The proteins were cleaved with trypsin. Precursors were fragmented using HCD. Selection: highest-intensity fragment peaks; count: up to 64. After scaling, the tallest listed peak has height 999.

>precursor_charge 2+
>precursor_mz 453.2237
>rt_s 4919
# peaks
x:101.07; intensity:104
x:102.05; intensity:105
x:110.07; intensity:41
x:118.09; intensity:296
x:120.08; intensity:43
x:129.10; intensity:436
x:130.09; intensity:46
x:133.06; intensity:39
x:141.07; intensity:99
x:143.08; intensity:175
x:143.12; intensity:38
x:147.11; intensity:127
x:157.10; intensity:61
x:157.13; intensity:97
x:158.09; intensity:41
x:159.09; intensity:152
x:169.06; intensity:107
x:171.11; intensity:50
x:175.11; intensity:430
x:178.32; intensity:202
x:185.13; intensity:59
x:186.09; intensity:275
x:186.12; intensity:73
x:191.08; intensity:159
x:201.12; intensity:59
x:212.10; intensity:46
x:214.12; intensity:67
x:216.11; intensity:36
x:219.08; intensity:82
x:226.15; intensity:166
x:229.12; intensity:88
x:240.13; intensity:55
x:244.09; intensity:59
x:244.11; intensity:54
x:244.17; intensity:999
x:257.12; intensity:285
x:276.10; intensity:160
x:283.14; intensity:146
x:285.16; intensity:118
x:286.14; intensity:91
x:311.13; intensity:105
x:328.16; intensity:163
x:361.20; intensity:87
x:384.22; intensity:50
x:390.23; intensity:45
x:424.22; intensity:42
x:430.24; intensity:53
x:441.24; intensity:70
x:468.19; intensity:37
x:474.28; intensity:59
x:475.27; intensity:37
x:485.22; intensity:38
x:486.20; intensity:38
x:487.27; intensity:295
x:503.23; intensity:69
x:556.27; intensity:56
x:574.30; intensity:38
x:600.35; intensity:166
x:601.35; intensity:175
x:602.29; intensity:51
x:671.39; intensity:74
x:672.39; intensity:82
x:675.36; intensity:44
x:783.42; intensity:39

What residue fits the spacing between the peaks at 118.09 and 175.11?
That is a gap of 57.02, so it matches glycine (G) (residue mass 57.02).

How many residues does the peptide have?
Its length is 9 residues.

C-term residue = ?
Valine, V.

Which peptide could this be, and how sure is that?
SMGLNVEGV [99%]

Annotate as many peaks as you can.
102.05  E immonium
118.09  y1
157.10  y2-H2O
175.11  y2
191.08  a2
219.08  b2
276.10  b3
286.14  y3-H2O
485.22  b5-H2O
486.20  b5-NH3
503.23  b5
574.30  a6
602.29  b6
Probable second peptide in the scan: ANAALDQAIGWPK, 3+, precursor 452.24. Ions: y1 147.11, b2 186.09, y2 244.17, b3 257.12, b4 328.16, y3 430.24, b5 441.24, y4 487.27, b6 556.27, y5 600.35, y6 671.39